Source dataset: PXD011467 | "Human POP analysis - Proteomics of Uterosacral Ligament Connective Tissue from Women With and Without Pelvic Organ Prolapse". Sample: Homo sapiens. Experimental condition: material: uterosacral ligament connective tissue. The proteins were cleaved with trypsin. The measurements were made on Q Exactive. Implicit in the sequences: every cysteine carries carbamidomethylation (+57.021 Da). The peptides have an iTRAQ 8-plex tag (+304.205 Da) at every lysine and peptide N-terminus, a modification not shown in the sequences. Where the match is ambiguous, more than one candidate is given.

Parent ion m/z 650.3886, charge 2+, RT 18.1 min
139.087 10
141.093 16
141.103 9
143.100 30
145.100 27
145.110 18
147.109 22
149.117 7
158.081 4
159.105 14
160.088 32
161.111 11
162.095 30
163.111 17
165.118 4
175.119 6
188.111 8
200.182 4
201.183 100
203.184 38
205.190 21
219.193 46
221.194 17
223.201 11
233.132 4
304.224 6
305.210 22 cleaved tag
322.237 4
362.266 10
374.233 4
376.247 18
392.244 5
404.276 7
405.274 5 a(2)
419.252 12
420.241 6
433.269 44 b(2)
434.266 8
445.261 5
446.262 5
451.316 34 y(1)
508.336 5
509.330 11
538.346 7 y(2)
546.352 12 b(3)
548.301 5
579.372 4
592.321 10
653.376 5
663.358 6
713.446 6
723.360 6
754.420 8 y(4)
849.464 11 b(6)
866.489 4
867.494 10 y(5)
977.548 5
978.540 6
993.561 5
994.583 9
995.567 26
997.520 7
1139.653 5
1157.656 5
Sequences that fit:
* GALSESK 0.40
* ATDAVSK 0.15
* something else 0.45
Another sequence also explains some of the peaks.